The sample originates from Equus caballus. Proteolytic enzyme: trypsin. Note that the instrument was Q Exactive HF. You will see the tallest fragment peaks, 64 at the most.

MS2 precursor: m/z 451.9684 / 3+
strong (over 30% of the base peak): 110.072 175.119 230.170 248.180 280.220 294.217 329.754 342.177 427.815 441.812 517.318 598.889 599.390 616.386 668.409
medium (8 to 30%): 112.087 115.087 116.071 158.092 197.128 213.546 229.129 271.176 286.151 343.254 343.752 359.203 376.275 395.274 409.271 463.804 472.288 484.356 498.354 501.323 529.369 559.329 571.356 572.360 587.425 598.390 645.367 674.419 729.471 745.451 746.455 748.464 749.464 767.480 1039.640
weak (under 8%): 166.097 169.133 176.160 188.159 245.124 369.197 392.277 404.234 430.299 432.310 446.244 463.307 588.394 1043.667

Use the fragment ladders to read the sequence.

The neutral mass of the precursor (m/z 451.9684, 3+) is 1352.883 Da.

Stepping through the y ions from the C-terminus, beginning from water plus a proton (19.018):
y1 175.119: +156.101 = R
y3 359.203: +184.084 = perhaps P + S (order unknown)
y4 472.288: +113.085 = L/I
y5 571.356: +99.068 = V
y6 668.409: +97.053 = P
y7 767.480: +99.071 = V
Interval from the last y ion to the full peptide (MH+): 586.41 = K(+229.16) with the terminal +229.16

These singly charged ions give only part of the sequence: (+229.16)-K(+229.16)VPVL[gap 184.084]R. Mass does not tell L from I, so L stands for either.

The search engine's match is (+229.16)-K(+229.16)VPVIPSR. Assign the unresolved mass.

The gap of 184.084 is PS, calculated 184.085.
Whole peptide: calculated 1352.891 Da, measured 1352.883.

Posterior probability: 99%
Peak assignments:
m/z 112.087: Imm-R-NH3
m/z 158.092: y1-NH3+
m/z 175.119: y1+
m/z 230.170: whole tag
m/z 245.124: y2-NH3+
m/z 294.217: b1++
m/z 342.177: y3-NH3+
m/z 343.752: b2++
m/z 359.203: y3+
m/z 392.277: b3++
m/z 441.812: b4++
m/z 472.288: y4+
m/z 498.354: b5++
m/z 571.356: y5+
m/z 587.425: b1+
m/z 668.409: y6+
m/z 749.464: y7-H2O+
m/z 767.480: y7+